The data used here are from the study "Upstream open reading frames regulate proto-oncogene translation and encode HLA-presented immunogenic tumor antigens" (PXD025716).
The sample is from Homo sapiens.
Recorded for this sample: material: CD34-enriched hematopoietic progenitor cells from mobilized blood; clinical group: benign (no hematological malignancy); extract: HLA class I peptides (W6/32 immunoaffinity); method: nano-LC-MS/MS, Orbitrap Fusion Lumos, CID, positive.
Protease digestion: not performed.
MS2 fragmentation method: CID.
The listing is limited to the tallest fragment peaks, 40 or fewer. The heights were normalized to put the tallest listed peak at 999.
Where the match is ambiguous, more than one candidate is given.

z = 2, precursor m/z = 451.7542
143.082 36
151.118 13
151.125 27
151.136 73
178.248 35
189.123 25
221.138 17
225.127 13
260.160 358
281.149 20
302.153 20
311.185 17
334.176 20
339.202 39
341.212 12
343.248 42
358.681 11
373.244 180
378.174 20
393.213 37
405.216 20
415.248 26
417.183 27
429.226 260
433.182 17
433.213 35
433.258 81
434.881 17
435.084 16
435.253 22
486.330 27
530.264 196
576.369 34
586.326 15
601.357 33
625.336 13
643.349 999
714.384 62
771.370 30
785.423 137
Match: GMIDLIAAV
Conf.: 99%
Other candidates: none close
Mods: none | Formula: C40H71N9O12S | Error: -0.5 ppm | Protein match: Receptor-type tyrosine-protein phosphatase epsilon (PTPRE, P23469) | Protein's organism: Homo sapiens | Precursor neutral mass: 901.494 Da | Residues whose order the peaks leave open: G1-I3
Annotated peaks:
143.082	AA internal
189.123	y2+
260.160	y3+
302.153	b3+
373.244	y4+
417.183	b4+
486.330	y5+
530.264	b5+
601.357	y6+
625.336	b6-H2O+
643.349	b6+
714.384	b7+
785.423	b8+